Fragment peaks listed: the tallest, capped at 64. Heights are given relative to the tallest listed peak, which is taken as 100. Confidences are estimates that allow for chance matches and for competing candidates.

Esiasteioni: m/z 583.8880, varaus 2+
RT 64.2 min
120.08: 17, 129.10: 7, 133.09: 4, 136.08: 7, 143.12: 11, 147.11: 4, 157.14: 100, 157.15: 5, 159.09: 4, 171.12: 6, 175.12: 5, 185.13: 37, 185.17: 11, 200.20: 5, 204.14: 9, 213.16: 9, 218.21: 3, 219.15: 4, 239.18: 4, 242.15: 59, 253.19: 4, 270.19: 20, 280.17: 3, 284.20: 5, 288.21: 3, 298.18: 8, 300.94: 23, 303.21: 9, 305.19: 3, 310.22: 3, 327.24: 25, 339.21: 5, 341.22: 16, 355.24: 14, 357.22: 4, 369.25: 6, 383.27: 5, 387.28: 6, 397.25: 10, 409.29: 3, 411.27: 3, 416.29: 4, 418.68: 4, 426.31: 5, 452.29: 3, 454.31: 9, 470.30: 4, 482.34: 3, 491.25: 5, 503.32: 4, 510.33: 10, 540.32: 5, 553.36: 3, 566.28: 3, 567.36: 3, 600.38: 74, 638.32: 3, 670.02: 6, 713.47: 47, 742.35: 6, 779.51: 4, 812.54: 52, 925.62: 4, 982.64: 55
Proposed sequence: AIGLVLPSLVGK
Certainty: 99%
Next best: none in contention
Mods: none
Formula: C55H99N13O14
Calculated mass: 1165.7434 Da
Intensity explained: 76%
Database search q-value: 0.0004
Observed mass: 1165.761 Da
Stretches of unproven order: A1-I2, P7-S8
Identified fragments:
120.08: 17 <unassigned>, 129.10: 7 <y1-18>, 133.09: 4 <unassigned>, 136.08: 7 <unassigned>, 143.12: 11 <int. IG-28>, 147.11: 4 <y1>, 157.14: 100 <a2>, 157.15: 5 <unassigned>, 159.09: 4 <unassigned>, 171.12: 6 <int. IG>, 175.12: 5 <unassigned>, 185.13: 37 <b2>, 185.17: 11 <int. LV-28>, 200.20: 5 <unassigned>, 204.14: 9 <y2>, 213.16: 9 <int. LV>, 218.21: 3 <unassigned>, 219.15: 4 <unassigned>, 239.18: 4 <unassigned>, 242.15: 59 <b3>, 253.19: 4 <unassigned>, 270.19: 20 <int. GLV>, 280.17: 3 <int. LPS-18>, 284.20: 5 <int. IGL>, 288.21: 3 <unassigned>, 298.18: 8 <int. LPS>, 300.94: 23 <unassigned>, 303.21: 9 <y3>, 305.19: 3 <unassigned>, 310.22: 3 <int. VLP>, 327.24: 25 <a4>, 339.21: 5 <unassigned>, 341.22: 16 <unassigned>, 355.24: 14 <b4>, 357.22: 4 <int. SLVG>, 369.25: 6 <unassigned>, 383.27: 5 <int. IGLV>, 387.28: 6 <unassigned>, 397.25: 10 <int. VLPS>, 409.29: 3 <unassigned>, 411.27: 3 <int. LPSL>, 416.29: 4 <y4>, 418.68: 4 <unassigned>, 426.31: 5 <a5>, 452.29: 3 <unassigned>, 454.31: 9 <b5>, 470.30: 4 <unassigned>, 482.34: 3 <unassigned>, 491.25: 5 <unassigned>, 503.32: 4 <unassigned>, 510.33: 10 <unassigned>, 540.32: 5 <unassigned>, 553.36: 3 <unassigned>, 566.28: 3 <unassigned>, 567.36: 3 <unassigned>, 600.38: 74 <y6>, 638.32: 3 <unassigned>, 670.02: 6 <unassigned>, 713.47: 47 <y7>, 742.35: 6 <unassigned>, 779.51: 4 <unassigned>, 812.54: 52 <y8>, 925.62: 4 <y9>, 982.64: 55 <y10>

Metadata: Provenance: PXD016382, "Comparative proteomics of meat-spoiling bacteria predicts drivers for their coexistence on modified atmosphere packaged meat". Experimental condition: material: bacterial cells; medium: meat simulation medium; time: exponential growth phase. Proteins were digested with trypsin. The measurements used Q Exactive HF-X as the mass spectrometer and HCD for fragmentation.